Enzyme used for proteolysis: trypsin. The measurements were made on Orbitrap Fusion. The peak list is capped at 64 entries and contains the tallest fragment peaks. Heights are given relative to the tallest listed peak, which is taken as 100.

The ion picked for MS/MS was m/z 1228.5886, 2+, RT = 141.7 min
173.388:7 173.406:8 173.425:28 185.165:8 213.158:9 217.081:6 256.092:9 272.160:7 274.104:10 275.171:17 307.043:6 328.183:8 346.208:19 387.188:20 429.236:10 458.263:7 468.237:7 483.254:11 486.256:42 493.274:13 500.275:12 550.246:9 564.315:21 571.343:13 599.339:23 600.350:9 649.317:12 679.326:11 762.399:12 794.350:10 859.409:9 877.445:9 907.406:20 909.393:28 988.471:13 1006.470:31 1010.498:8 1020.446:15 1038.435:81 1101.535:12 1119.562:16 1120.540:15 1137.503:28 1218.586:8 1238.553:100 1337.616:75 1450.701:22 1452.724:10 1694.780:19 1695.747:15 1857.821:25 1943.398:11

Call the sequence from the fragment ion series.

Precursor m/z = 1228.5886, charge = 2+, neutral mass = 2455.163 Da.

The y-ion series, read from the C-terminus, with a start of 19.018 (water plus a proton):
y? 275.171: +256.153 = a gap that fits K + Q (order open)
y? 346.208: +71.037 = A
y? 493.274: +147.066 = F
y? 564.315: +71.041 = A
y? 909.393: +345.078 = an unassigned stretch
y? 1038.435: +129.042 = E
y? 1137.503: +99.068 = V
y? 1238.553: +101.050 = T
y? 1337.616: +99.063 = V
y? 1450.701: +113.085 = L/I
y? 1694.780: +244.079 = a gap that fits D + E, or M(+15.99) + P (order open)
Going from the last y ion to the whole peptide (MH+): 761.39 = an unassigned stretch

We read the b series from the N-terminus, starting from a proton (1.007):
b2 213.158: +212.151 = a gap that fits L/I + V (order open)
b3 328.183: +115.025 = D
b4 429.236: +101.053 = T
b5 486.256: +57.020 = G
b6 599.339: +113.083 = L/I
b7 762.399: +163.060 = Y
b9 1006.470: +244.071 = a gap that fits D + E, or M(+15.99) + P (order open)
b10 1119.562: +113.092 = L/I

The steps fix [212.151 Da]DTGLY[244.071 Da]LVTVE[345.078 Da]AFA[256.153 Da], where a mass stands for residues that they leave open. L is written for L/I.

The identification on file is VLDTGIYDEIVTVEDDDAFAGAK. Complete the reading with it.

VL weighs 212.152, for the gap of 212.151.
DE weighs 244.070, for the gap of 244.071.
DDD weighs 345.081, for the gap of 345.078.
GAK weighs 256.154, for the gap of 256.153.
The peptide's calculated mass is 2455.164 Da.

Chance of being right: 99%
Peak identities:
m/z 275.17: y3+
m/z 346.21: y4+
m/z 493.27: y5+
m/z 564.32: y6+
m/z 909.39: y9+
m/z 1038.44: y10+
m/z 1137.50: y11+
m/z 1238.55: y12+
m/z 1337.62: y13+
m/z 1450.70: y14+
m/z 1694.78: y16+
m/z 1857.82: y17+
m/z 213.16: b2+
m/z 328.18: b3+
m/z 429.24: b4+
m/z 486.26: b5+
m/z 599.34: b6+
m/z 762.40: b7+
m/z 1006.47: b9+
m/z 1119.56: b10+
m/z 468.24: b5-H2O+
m/z 859.41: b8-H2O+
m/z 988.47: b9-H2O+
m/z 1101.54: b10-H2O+
m/z 185.17: a2+
m/z 458.26: a5+
m/z 571.34: a6+
m/z 217.08: int DT
m/z 256.09: int DTG-H2O
m/z 272.16: int TGI
m/z 274.10: int DTG
m/z 387.19: int LDTG